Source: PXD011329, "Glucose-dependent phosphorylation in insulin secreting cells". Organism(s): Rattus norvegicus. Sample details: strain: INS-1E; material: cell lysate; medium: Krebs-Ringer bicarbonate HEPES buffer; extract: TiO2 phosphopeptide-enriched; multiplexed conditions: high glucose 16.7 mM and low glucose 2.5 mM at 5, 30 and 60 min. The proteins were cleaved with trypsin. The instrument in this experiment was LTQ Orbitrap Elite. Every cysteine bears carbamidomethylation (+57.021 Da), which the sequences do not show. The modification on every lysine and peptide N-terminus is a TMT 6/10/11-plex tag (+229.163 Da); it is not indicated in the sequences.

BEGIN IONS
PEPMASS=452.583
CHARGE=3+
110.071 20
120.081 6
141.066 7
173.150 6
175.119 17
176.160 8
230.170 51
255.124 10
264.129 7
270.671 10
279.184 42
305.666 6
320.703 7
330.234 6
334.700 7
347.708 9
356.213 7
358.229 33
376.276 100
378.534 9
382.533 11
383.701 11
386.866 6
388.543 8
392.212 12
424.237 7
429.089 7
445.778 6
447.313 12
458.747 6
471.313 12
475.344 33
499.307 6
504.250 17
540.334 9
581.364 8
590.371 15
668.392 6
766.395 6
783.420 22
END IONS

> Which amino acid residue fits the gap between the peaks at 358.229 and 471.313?
Gap 113.084: leucine or isoleucine (L/I), residue mass 113.084.

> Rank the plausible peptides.
- QIS(ph)QDVK (0.99)

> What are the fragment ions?
  230.170 whole tag
  330.234 a1
  358.229 b1
  376.276 y1
  471.313 b2
  475.344 y2
  540.334 b3-98
  590.371 y3
  668.392 b4-98
  783.420 b5-98